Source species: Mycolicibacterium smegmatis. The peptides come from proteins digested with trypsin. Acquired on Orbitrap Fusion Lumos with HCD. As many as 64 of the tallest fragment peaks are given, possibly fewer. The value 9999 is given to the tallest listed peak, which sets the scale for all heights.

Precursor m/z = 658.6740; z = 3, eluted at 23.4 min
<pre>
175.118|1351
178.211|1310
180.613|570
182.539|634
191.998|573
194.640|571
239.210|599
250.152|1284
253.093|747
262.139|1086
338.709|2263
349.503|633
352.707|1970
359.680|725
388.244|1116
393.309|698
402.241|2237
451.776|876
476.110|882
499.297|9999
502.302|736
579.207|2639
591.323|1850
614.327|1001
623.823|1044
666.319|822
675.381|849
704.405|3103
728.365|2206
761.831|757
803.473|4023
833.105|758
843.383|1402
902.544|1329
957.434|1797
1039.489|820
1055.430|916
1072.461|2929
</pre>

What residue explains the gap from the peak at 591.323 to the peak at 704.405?
For a gap of 113.082, the match is leucine or isoleucine (L/I), with residue mass 113.084.

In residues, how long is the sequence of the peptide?
It contains 17 residues.

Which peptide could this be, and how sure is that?
KPDHLIVVDNDNDPQVR (99%)

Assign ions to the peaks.
175.12 y1, 250.15 y4^2, 253.09 int DH, 352.71 b6^2, 402.24 y3, 451.78 b8^2, 499.30 y4, 591.32 b5, 614.33 y5, 623.82 b11^2, 675.38 int PDHLIV, 704.41 b6, 728.37 y6, 803.47 b7, 902.54 b8, 957.43 y8, 1055.43 y9-NH3, 1072.46 y9